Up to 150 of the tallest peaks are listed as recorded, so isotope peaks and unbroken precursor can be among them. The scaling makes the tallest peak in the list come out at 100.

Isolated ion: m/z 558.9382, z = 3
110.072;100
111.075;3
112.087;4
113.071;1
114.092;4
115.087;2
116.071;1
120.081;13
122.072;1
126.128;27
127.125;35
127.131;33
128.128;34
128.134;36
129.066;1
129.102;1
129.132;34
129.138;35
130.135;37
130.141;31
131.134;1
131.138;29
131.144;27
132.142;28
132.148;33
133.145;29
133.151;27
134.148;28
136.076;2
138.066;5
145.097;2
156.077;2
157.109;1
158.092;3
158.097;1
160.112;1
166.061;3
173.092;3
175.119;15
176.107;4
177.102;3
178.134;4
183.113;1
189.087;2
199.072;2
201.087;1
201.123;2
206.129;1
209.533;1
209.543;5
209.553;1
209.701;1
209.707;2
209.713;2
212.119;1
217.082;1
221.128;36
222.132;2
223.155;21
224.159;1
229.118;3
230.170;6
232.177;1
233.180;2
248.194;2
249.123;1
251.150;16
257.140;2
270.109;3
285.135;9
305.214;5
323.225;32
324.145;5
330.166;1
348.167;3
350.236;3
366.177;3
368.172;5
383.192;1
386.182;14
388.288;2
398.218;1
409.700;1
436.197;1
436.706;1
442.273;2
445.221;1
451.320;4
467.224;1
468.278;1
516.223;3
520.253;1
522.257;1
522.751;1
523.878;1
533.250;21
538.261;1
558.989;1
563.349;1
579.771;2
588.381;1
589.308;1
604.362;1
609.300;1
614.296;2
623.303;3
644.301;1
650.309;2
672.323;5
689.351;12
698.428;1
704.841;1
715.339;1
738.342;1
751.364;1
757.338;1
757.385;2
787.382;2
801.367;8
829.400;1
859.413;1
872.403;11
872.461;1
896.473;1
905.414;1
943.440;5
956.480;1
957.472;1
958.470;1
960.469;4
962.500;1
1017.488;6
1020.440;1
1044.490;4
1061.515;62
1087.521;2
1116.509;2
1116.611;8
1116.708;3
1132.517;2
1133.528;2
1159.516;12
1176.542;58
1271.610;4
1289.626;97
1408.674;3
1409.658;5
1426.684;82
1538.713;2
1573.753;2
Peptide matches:
- TFHLDTAAERPC(+57.02)TR | 99%
PTMs: carbamidomethylation on C12
Formula: C70H111N23O23S
Error: -1.0 ppm
Matched intensity: 86%
Backbone bonds with an ion: 12 of 13
Organism: Python bivittatus
Precursor neutral mass: 1673.793 Da
Explained peaks: 110.072 (H immonium), 1289.626 (y11), 1426.684 (y12), 1061.515 (y9), 1176.542 (y10), 130.135 (reporter ion), 221.128 (a2), 128.134 (reporter ion), 127.125 (reporter ion), 129.138 (reporter ion), 129.132 (reporter ion), 128.128 (reporter ion), 127.131 (reporter ion), 132.148 (reporter ion), 130.141 (reporter ion), 133.145 (reporter ion), 131.138 (reporter ion), 132.142 (reporter ion), 134.148 (reporter ion), 131.144 (reporter ion), 133.151 (reporter ion), 126.128 (reporter ion), 223.155 (int(HL-CO)), 533.250 (y4), 251.150 (int(HL)), 175.119 (y1), 386.182 (b3), 120.081 (F immonium), 1159.516 (y10-NH3), 689.351 (y5), 872.403 (y7-NH3), 285.135 (int(FH)), 801.367 (y6-NH3), 943.440 (y8-NH3), 1409.658 (y12-NH3), 672.323 (y5-NH3), 368.172 (b3-H2O), 960.469 (y8), 112.087 (R-NH3 immonium), 1271.610 (y11-H2O), 1044.490 (y9-NH3), 1408.674 (y12-H2O), 229.118 (int(LD)), 111.075 (H immonium isotope), 173.092 (int(TA)), 516.223 (y4-NH3), 366.177 (int(HLD)), 158.092 (y1-NH3), 257.140 (int(FH-CO)), 1573.753 (y13), 199.072 (int(DT-H2O)), 145.097 (int(TA-CO)), 614.296 (b5), 201.123 (int(LD-CO)), 222.132 (a2 isotope), 579.771 (y10-H2O++), 189.087 (int(DT-CO)), 787.382 (y13++), 522.751 (y9-NH3++), 330.166 (int(LDT)), 224.159 (int(HL-CO) isotope), 704.841 (y12-H2O++), 522.257 (y9-H2O++), 217.082 (int(DT)), 249.123 (b2), 398.218 (int(FHL)), 201.087 (int(AE)), 436.197 (y3), 409.700 (y6++), 436.706 (y7-NH3++), 715.339 (b6), 445.221 (y7++), 467.224 (int(HLDT)), 157.109 (y1-H2O), 131.134 (reporter ion)

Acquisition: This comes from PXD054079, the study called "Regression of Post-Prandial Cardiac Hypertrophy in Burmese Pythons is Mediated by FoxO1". The sample was obtained from Python bivittatus. Recorded for this sample: material: heart ventricle tissue; mixed: pooled feeding timepoints (TMT multiplex). Cleavage enzyme: trypsin. Data acquired on Q Exactive HF-X. Where isotope peaks gave a fragment's charge, it was converted to its singly charged m/z.